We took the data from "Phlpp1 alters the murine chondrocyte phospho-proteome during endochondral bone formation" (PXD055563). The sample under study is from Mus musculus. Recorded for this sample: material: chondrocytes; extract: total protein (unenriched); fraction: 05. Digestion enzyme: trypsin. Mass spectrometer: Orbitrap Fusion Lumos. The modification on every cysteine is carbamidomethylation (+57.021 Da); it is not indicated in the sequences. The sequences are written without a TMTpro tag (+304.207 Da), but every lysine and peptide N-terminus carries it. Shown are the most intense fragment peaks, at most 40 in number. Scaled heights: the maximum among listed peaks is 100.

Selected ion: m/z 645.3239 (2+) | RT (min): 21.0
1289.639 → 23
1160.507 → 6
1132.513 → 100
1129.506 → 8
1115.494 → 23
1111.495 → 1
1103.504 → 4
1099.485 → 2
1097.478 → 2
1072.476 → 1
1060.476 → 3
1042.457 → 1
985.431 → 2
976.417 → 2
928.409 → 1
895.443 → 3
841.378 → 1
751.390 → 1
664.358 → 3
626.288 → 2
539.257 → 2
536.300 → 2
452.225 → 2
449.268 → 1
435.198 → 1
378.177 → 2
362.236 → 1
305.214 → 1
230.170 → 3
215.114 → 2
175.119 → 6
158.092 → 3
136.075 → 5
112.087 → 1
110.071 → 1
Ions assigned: 175.119 (y1), 452.225 (y4), 539.257 (y5), 626.288 (y6), 841.378 (y8), 928.409 (y9), 362.236 (b1), 449.268 (b2), 536.300 (b3), 664.358 (b4), 751.390 (b5), 895.443 (b7), 158.092 (y1-17), 215.114 (y2-17), 378.177 (y3-17), 435.198 (y4-17), 1289.639 (prec), 112.087 (immonium R-17), 136.075 (immonium Y), 305.214 (tag ion)
Assignment: GSSQSSGYGR
Confidence: very high
Close rivals: none
Calculated monoisotopic mass: 1288.6332 Da
Mass error: +0.0 ppm
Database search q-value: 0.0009
Source protein: Hornerin (HRNR, Q86YZ3)
Protein's organism: Homo sapiens
Order not fixed by the main ion series: Y8-G9